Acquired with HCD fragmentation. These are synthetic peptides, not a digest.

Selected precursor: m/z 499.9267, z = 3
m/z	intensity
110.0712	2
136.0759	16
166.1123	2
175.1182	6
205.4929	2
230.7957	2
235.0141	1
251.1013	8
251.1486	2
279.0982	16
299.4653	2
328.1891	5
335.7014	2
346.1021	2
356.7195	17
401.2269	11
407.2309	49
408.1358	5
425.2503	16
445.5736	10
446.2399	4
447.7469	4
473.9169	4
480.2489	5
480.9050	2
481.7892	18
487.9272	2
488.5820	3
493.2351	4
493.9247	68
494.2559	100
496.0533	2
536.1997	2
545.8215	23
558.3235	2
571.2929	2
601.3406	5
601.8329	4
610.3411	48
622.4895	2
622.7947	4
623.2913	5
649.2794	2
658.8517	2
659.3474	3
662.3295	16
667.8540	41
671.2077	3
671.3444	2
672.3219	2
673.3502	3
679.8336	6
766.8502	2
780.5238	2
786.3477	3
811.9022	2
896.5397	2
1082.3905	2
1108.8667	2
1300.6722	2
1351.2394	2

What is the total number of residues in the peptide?
12 residues.

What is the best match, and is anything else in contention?
YDEQLHGARPRR
Estimated confidence: 99%

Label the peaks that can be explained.
imm. H 110.0712
imm. Y 136.0759
y2++ 166.1123
y1 175.1182
a2 251.1013
int. LH 251.1486
b2 279.0982
y6++ 356.7195
y10+++ 407.2309
b3 408.1358
y7++ 425.2503
y11+++ 445.5736
y8++ 481.7892
precursor-H2O+++ 493.9247
precursor-NH3+++ 494.2559
b4 536.1997
y9++ 545.8215
y10-H2O++ 601.3406
y10-NH3++ 601.8329
y10++ 610.3411
b5 649.2794
y11-H2O++ 658.8517
y11-NH3++ 659.3474
b11++ 662.3295
y11++ 667.8540
b6 786.3477